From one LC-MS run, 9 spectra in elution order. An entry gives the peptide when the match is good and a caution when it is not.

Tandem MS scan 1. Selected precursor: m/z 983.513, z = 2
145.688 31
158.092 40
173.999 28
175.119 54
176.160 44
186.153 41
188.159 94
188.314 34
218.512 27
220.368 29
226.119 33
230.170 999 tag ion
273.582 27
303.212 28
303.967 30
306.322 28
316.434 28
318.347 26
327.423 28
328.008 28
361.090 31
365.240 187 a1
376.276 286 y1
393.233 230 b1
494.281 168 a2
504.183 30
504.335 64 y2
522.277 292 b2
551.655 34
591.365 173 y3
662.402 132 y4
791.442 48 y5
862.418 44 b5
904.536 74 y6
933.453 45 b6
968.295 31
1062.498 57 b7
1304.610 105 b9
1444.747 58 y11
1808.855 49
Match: [TMT6plex]-YEE[Dehydrated]TQAELEASQK[TMT6plex]
Match confidence: weak, 55%
Competing matches: [TMT6plex]-YEET[Dehydrated]QAELEASQK[TMT6plex] (very weak, 30%); something unlisted (very weak, 15%)
The site of the modification is ambiguous.

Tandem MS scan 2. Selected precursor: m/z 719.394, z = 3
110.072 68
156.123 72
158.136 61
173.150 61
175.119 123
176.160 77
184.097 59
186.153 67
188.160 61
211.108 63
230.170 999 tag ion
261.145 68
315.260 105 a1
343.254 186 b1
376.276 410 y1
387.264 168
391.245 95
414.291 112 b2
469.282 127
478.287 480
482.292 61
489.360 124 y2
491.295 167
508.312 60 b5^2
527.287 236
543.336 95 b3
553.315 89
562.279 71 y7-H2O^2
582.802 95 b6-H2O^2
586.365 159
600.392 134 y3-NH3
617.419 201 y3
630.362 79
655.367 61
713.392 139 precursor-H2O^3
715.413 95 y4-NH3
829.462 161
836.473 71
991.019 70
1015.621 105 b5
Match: [TMT6plex]-IAEK[TMT6plex]DEEIDQLK[TMT6plex], carrying a calcium ion in place of two protons (+37.947 Da) at an undetermined site
Match confidence: strong, 90%
Competing matches: none

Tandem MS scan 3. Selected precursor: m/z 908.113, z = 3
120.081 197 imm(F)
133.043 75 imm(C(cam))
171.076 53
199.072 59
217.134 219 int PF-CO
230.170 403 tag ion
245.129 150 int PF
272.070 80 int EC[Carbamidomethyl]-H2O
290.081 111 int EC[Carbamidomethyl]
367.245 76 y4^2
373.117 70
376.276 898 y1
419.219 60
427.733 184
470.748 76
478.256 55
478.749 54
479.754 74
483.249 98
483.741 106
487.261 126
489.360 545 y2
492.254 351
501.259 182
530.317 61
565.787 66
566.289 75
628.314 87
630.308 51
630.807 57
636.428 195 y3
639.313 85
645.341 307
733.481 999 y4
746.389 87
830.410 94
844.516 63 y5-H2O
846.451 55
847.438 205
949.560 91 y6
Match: [TMT6plex]-EK[Succinyl]DTMATFEC[Carbamidomethyl]ETSEPFIK[TMT6plex] with an M+1 precursor
Match confidence: weak, 40%
Competing matches: something unlisted (weak, 60%)

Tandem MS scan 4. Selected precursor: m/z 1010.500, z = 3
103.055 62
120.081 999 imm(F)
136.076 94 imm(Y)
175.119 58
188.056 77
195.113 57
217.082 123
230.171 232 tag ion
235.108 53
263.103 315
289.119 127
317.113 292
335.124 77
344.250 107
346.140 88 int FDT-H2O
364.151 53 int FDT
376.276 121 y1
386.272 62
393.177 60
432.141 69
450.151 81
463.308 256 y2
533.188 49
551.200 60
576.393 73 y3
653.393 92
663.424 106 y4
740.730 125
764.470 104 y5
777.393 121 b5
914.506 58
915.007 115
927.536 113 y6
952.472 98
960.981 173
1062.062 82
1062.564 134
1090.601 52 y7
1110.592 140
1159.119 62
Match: [TMT6plex]-SFDTPPPPM[Oxidation]DEK[Succinyl]HNYYTSISK[TMT6plex] with an M+1 precursor
Match confidence: very weak, 25%
Competing matches: something unlisted (moderate, 75%)

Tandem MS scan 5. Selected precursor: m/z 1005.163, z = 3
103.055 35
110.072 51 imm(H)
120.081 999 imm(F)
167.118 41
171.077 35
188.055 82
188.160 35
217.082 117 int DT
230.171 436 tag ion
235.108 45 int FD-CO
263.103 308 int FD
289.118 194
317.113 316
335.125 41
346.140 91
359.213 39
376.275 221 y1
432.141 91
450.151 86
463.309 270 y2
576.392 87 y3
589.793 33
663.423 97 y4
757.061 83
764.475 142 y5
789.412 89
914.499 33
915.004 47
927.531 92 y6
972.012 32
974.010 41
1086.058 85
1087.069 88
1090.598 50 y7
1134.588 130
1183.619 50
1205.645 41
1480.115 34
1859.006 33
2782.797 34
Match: [TMT6plex]-SFDTPPPPMDEK[Succinyl]HNYYTSISK[TMT6plex] with an M+1 precursor
Match confidence: very weak, 30%
Competing matches: [TMT6plex]-SFDTPPPPMDEK[Succinyl]HN[Deamidated]YYTSISK[TMT6plex] (very weak, 10%); something unlisted (weak, 60%)
The extra dalton could be deamidation or an isotope peak.

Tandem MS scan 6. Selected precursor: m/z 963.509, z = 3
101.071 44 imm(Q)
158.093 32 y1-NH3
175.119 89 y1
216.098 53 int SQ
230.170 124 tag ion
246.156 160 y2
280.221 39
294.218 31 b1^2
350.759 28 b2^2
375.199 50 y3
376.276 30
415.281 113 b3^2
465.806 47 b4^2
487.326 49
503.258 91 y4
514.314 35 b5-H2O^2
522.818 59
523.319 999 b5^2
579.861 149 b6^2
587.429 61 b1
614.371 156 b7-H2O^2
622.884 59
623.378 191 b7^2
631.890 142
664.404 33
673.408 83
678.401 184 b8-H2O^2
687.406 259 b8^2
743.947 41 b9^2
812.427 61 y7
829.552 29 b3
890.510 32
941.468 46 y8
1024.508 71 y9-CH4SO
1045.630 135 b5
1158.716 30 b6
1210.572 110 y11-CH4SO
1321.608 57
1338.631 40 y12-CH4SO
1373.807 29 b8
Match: [TMT6plex]-K[TMT6plex]LETDISQIQGEM[Oxidation]ED[Dehydrated]IVQEAR
Match confidence: strong, 85%
Competing matches: something unlisted (very weak, 15%)
PTMs: a TMT 6/10/11-plex tag on the N-terminus, a TMT 6/10/11-plex tag on K1, oxidation on M13 and dehydration on D15

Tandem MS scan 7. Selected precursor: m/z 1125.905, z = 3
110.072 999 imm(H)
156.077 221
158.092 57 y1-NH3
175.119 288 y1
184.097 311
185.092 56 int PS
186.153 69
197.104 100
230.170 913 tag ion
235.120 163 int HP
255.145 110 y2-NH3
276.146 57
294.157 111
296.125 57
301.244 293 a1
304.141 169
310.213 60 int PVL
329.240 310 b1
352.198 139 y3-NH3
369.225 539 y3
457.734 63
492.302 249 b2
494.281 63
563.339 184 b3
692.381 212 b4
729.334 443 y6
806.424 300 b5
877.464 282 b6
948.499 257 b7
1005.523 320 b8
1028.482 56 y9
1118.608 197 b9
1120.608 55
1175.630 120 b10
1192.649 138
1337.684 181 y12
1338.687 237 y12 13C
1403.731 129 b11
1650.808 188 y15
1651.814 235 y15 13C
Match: [TMT6plex]-VYAENAAGIGK[Succinyl]PSHPSEPVLAIDAC[Carbamidomethyl]EPPR with an M+1 precursor
Match confidence: strong, 90%
Competing matches: none
PTMs: a TMT 6/10/11-plex tag on the N-terminus, succinylation on K11 and carbamidomethylation on C25

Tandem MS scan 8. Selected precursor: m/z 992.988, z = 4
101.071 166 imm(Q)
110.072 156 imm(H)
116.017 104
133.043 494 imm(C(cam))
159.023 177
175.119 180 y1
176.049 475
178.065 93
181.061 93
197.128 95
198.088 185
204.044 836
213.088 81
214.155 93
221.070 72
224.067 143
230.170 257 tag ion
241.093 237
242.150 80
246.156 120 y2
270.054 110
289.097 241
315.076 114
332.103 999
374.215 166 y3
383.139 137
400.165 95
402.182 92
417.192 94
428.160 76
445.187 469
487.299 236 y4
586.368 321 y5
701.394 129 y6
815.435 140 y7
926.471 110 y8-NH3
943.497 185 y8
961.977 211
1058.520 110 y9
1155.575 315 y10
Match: [TMT6plex]-C[Carbamidomethyl]QTLVSDVDYK[Succinyl]HPLHEWTC[Carbamidomethyl]LPDQNDVIQAR with an M+2 precursor
Match confidence: weak, 40%
Competing matches: something unlisted (weak, 60%)

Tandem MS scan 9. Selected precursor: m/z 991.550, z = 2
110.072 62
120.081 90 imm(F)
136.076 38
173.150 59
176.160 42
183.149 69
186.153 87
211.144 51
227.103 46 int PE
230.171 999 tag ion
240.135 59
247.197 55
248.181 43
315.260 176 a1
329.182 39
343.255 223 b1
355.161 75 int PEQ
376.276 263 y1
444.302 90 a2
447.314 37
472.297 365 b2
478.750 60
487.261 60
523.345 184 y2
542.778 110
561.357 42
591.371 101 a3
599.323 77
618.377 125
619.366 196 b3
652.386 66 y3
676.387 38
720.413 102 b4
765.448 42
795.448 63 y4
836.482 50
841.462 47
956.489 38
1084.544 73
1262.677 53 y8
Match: [TMT6plex]-IEFTPEQIE[Methyl]EFK[TMT6plex]
Match confidence: strong, 85%
Competing matches: something unlisted (very weak, 15%)
PTMs: a TMT 6/10/11-plex tag on the N-terminus, methylation on E9 and a TMT 6/10/11-plex tag on K12

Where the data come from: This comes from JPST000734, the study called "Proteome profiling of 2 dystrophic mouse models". Biological source: Mus musculus. Recorded for this sample: strain: C57BL/6 background; material: tibialis anterior muscle; health: mixed: healthy and Duchenne muscular dystrophy models; time: 80 weeks of age; multiplexed genotypes: wild type, mdx, mdx52 (3 mice each); fraction: IEF fraction 33. Proteolysis was carried out with trypsin. Setup: Q Exactive, HCD.